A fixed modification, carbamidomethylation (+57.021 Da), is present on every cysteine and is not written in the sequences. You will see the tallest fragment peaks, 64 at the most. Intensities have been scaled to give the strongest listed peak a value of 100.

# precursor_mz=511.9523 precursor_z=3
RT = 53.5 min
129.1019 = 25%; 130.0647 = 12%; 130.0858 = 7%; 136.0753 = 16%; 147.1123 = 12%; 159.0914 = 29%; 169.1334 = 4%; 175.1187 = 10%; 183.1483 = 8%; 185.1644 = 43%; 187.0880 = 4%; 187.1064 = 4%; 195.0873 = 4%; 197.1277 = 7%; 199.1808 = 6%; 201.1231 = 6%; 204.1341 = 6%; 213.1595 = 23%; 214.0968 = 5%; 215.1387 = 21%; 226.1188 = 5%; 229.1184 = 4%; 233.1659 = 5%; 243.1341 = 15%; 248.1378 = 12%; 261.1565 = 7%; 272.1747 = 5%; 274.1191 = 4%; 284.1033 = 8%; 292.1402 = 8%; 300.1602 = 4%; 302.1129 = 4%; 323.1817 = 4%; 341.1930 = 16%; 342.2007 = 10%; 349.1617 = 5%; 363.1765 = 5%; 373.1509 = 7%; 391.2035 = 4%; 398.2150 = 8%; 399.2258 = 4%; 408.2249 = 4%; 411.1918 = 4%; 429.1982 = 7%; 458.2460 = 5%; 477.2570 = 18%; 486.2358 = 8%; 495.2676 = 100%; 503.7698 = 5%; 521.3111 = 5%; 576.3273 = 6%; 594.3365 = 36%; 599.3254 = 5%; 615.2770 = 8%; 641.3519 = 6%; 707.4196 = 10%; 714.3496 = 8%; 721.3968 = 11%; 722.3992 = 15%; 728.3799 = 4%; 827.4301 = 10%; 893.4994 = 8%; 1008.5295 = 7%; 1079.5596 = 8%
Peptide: VLEIADWVIPGHGK (0.45) / VLELADWVIPGHGK (0.45)
Leucine and isoleucine cannot be told apart here.
Precursor neutral mass: 1532.835 Da
Ion assignments, taking the likeliest candidate: [(147.1123, "y1"), (204.1341, "y2"), (341.1930, "y3"), (398.2150, "y4"), (495.2676, "y5"), (248.1378, "y5++"), (707.4196, "y7"), (893.4994, "y8"), (1008.5295, "y9"), (1079.5596, "y10"), (213.1595, "b2"), (342.2007, "b3"), (641.3519, "b6"), (827.4301, "b7"), (129.1019, "y1-H2O"), (130.0858, "y1-NH3"), (187.1064, "y2-NH3"), (323.1817, "y3-H2O"), (185.1644, "a2"), (195.0873, "int. GH"), (215.1387, "int. LE-CO"), (243.1341, "int. LE"), (274.1191, "int. DW-CO"), (292.1402, "int. PGH"), (302.1129, "int. DW"), (349.1617, "int. PGHG"), (373.1509, "int. ADW"), (429.1982, "int. EIAD"), (486.2358, "int. IADW"), (159.0914, "immonium W")]

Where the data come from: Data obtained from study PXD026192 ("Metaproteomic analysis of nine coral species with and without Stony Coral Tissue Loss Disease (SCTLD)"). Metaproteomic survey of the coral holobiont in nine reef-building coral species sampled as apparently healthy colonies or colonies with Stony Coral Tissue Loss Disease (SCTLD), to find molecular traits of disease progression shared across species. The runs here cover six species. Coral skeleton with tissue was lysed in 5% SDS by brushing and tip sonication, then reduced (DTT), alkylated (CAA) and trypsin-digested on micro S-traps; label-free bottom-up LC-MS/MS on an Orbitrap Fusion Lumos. Experimental condition: organism: Meandrina meandrites; material: coral nubbin (tissue with skeleton). Peptides were generated by digestion with trypsin. Tandem mass spectra were obtained on Orbitrap Fusion Lumos.